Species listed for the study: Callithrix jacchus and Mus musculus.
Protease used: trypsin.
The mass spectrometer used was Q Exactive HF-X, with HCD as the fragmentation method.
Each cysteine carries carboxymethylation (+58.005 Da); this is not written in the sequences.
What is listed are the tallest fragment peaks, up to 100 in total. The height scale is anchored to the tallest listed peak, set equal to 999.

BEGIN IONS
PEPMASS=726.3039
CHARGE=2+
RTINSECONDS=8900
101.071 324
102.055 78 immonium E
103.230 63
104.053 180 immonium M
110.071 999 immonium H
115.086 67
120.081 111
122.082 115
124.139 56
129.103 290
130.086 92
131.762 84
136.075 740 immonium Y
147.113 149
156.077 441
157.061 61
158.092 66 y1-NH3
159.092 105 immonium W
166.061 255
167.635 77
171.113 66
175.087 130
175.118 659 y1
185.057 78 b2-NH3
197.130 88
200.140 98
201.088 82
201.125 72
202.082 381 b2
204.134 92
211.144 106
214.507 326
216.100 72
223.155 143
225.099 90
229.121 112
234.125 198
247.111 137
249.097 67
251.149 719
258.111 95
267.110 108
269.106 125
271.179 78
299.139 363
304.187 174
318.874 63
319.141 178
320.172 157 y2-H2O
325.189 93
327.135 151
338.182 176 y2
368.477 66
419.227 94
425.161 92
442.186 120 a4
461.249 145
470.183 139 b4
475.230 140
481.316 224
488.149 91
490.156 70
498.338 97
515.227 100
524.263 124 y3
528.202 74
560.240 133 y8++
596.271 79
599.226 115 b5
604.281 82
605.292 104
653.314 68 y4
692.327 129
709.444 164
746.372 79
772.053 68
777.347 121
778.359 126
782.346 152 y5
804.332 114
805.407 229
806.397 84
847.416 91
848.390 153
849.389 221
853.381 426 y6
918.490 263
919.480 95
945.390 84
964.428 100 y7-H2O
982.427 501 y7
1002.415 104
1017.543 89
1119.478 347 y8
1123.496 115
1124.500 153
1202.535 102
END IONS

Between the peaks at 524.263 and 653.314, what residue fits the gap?
Gap: 129.051 | Match: glutamate (E) | Residue mass: 129.043

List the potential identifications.
SNMHEAEEWYR
Assignment confidence: 99%

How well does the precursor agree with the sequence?
The deviation from the calculated m/z of 726.3041 is -0.2 ppm.

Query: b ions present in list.
b2, b4 and b5.

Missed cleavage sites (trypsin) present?
Count: 0.